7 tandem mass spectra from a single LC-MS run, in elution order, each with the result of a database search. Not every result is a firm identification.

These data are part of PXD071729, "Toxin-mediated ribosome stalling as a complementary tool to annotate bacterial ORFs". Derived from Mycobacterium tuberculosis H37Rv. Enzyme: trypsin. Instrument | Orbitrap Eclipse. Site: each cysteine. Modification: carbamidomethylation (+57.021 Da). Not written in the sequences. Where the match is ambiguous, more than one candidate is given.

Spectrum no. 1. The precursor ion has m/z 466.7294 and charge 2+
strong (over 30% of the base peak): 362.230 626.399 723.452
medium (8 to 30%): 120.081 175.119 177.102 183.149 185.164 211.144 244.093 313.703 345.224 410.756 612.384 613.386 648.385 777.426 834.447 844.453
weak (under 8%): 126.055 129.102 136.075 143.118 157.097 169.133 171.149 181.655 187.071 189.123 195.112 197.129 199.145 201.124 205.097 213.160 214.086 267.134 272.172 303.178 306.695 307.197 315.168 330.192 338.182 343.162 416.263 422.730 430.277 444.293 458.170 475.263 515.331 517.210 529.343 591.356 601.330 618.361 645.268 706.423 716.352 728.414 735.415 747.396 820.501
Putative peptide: AGCDLAGVVA - strong, 90%
Calculated monoisotopic mass: 931.4433 Da
Precursor error: +1.0 ppm
Matched intensity: 3%
Protein match: Phosphoenolpyruvate transferase (fbiA, P9WP81)
Protein positions: 322-331
Residues the ladder does not order: A1-D4, A6-G7, V9-A10
Ions assigned:
* 189.12 = y2
* 517.21 = b5
* 529.34 = y6
* 645.27 = b7

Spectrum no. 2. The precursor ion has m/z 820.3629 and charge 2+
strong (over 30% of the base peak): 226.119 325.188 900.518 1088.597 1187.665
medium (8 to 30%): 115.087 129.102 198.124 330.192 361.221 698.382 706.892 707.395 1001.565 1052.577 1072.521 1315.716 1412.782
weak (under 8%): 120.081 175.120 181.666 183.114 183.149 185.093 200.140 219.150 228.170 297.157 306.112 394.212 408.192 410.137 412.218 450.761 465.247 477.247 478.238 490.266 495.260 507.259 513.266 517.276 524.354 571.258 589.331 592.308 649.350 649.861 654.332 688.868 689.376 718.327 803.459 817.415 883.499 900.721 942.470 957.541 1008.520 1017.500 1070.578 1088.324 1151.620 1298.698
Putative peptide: GTM[Oxidation]FDPSAVFYM[Oxidation]NK - strong, 90%
Calculated monoisotopic mass: 1638.7058 Da
Precursor error: +3.3 ppm
Matched intensity: 9%
Protein match: Fructose-1,6-bisphosphatase class 2 (glpX, P9WN21)
Protein positions: 138-151
Residues the ladder does not order: G1-M3, F4-D5, P6-V9, M12-K14
Ions assigned:
* 120.08 = imm F
* 129.10 = y1-H2O
* 306.11 = b3
* 408.19 = y3
* 507.26 = y4-CH4SO
* 571.26 = y4
* 654.33 = y5-CH4SO
* 718.33 = y5
* 1008.52 = y9-CH4SO
* 1072.52 = y9
Likely co-fragmented peptide: KVPQVSTPTLVEVSR, 2+, precursor 820.47. Ions: y1 175.12, b2 228.17, y3 361.22, y4 490.27, y5 589.33, y8 900.52, y9 1001.57, y10 1088.60, y11 1187.67, y13 1412.78

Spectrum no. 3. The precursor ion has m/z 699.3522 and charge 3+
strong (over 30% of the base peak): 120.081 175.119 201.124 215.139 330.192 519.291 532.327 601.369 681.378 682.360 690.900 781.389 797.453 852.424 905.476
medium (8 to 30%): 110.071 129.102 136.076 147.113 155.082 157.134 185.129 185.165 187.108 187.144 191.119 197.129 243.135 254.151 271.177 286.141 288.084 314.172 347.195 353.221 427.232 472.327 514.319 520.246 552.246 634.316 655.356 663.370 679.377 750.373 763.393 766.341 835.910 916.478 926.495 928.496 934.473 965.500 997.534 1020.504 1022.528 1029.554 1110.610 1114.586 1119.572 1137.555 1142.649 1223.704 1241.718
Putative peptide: DLGAQITINYRDEDFVAR - weak, 60%
Ions assigned:
* 120.08 = imm F
* 136.08 = imm Y
* 175.12 = y1
* 201.12 = a2
* 286.14 = b3
* 926.50 = b9
* 934.47 = y16++
Likely co-fragmented peptide: RVLIAEDEALIR, 2+, precursor 699.41. Ions: y4 472.33, y5 601.37, b7 797.45, y8 916.48, b9 997.53, y9 1029.55, b10 1110.61, y10 1142.65, b11 1223.70, y11 1241.72

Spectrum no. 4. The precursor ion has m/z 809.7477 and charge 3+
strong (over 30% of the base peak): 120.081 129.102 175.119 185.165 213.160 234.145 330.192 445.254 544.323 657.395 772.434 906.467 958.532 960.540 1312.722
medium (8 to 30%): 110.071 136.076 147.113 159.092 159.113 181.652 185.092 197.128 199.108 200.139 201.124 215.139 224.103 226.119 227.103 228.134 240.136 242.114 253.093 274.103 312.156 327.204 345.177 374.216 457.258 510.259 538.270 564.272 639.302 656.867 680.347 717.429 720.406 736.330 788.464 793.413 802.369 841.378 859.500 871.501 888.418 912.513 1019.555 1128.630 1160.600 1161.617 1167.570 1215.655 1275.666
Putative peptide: DHSLATESPTLQQLGEFAVIDR - strong, 90%
Calculated monoisotopic mass: 2426.2078 Da
Precursor error: +5.6 ppm
Matched intensity: 17%
Protein match: Thiamine-monophosphate kinase (thiL, P9WG71)
Protein positions: 5-26
Residues the ladder does not order: D1-H2, S3-S8, P9-L11, G15-E16, F17-D21
Ions assigned:
* 110.07 = imm H
* 120.08 = imm F
* 175.12 = y1
* 253.09 = b2
* 720.41 = y6
* 736.33 = b7-H2O
* 841.38 = b8
* 906.47 = y8
* 1019.56 = y9
* 1275.67 = y11
Likely co-fragmented peptide: ESLVSADWPEPSGISVDLVAAQR, 3+, precursor 809.41. Ions: y3 374.22, y4 445.25, y5 544.32, y7 772.43, y8 871.50, y9 958.53, y13 1312.72

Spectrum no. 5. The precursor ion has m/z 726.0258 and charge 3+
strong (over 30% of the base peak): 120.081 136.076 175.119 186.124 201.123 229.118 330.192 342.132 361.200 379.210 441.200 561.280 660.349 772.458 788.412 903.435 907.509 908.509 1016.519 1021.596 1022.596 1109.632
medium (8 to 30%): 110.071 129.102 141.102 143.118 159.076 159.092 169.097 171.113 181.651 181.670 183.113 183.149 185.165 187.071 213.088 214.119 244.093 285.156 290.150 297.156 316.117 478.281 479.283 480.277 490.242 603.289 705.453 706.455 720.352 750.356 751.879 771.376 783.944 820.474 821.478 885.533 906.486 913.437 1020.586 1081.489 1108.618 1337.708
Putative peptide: EVVFSGTPDEVIDQVAEWR - very strong, 99%
Calculated monoisotopic mass: 2175.0484 Da
Precursor error: +3.3 ppm
Matched intensity: 36%
Protein match: Phthiodiolone/phenolphthiodiolone dimycocerosates ketoreductase (Rv2951c, P9WIB7)
Protein positions: 324-342
Residues the ladder does not order: E1-V2, V3-T7, P8-V11
Ions assigned:
* 120.08 = imm F
* 159.09 = imm W
* 175.12 = y1
* 201.12 = a2
* 229.12 = b2
* 342.13 = int. PDE
* 361.20 = y2
* 441.20 = int. PDEV
* 490.24 = y3
* 561.28 = y4
* 660.35 = y5
* 720.35 = b7
* 771.38 = y6-NH3
* 788.41 = y6
* 903.44 = y7
* 1016.52 = y8

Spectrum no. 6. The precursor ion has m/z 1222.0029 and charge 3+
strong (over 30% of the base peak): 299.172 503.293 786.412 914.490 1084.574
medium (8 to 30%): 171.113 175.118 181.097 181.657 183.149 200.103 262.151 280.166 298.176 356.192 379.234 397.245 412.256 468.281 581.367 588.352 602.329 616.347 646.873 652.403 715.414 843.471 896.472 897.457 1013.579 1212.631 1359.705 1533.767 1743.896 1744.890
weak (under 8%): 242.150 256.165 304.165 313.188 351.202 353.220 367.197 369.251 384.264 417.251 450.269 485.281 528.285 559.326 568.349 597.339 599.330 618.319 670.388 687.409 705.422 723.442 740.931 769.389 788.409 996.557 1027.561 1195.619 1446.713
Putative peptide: VAQIFGVQAVPTVVALAAGQPISSFQGLQPADQLSR - very strong, 99%
Calculated monoisotopic mass: 3662.9784 Da
Precursor error: +2.3 ppm
Matched intensity: 70%
Protein match: Uncharacterized protein Rv1324 (Rv1324, P9WG61)
Protein positions: 109-144
Residues the ladder does not order: V1-A2, A9-V10, P11-Q20, P21-I22, L28-Q29, P30-A31, Q33-L34
Ions assigned:
* 171.11 = b2
* 175.12 = y1
* 200.10 = int. AQ
* 242.15 = int. QI
* 256.17 = int. ALA
* 262.15 = y2
* 280.17 = int. VPT-H2O
* 298.18 = int. VPT
* 299.17 = b3
* 304.17 = int. FGV
* 313.19 = int. AQI
* 356.19 = int. GVQA
* 397.25 = int. VPTV
* 412.26 = b4
* 417.25 = int. IFGV
* 468.28 = int. PTVVA
* 485.28 = y4-H2O
* 503.29 = y4
* 559.33 = b5
* 581.37 = int. PTVVAL
* 588.35 = a6
* 616.35 = b6
* 618.32 = y5
* 715.41 = b7
* 769.39 = y7-NH3
* 786.41 = y7
* 843.47 = b8
* 996.56 = b10-NH3
* 1013.58 = b10
* 1027.56 = y9
* 1084.57 = y10
* 1195.62 = y11-NH3
* 1212.63 = y11
* 1359.71 = y12
* 1533.77 = y14
* 1743.90 = y16
* 1744.89 = y16 13C

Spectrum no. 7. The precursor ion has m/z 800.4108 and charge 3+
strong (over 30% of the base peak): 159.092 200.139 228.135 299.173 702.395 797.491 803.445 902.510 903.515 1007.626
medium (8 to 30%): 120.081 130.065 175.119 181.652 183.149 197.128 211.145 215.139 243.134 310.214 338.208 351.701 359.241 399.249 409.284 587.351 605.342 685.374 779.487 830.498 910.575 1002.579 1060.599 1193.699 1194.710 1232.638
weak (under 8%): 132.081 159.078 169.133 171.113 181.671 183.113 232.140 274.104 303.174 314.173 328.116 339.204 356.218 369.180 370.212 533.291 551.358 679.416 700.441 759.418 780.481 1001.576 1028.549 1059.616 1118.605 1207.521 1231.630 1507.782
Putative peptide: ELLAAESM[Oxidation]DTEWPLPLLDLAR - very strong, 99%
Calculated monoisotopic mass: 2398.2090 Da
Precursor error: +0.6 ppm
Matched intensity: 37%
Protein match: Uncharacterized protein (Rv0613c, I6Y897)
Protein positions: 386-406
Residues the ladder does not order: E1-L2, A4-E11, L17-D18, L19-A20
Ions assigned:
* 159.09 = imm W
* 175.12 = y1
* 215.14 = a2
* 243.13 = b2
* 338.21 = b3-H2O
* 356.22 = b3
* 359.24 = y3
* 399.25 = y7++
* 587.35 = y5
* 700.44 = y6
* 779.49 = y7-H2O
* 797.49 = y7
* 910.58 = y8
* 1007.63 = y9
* 1193.70 = y10
* 1194.71 = y10 13C
Likely co-fragmented peptide: NIAAPVLVIGFADDVVTPPYLGR, 3+, precursor 799.78. Ions: b2 228.14, y2 232.14, b3 299.17, b4 370.21, y5 605.34, b7 679.42, y6 702.40, y7 803.45, y8 902.51, y9 1001.58, y11 1231.63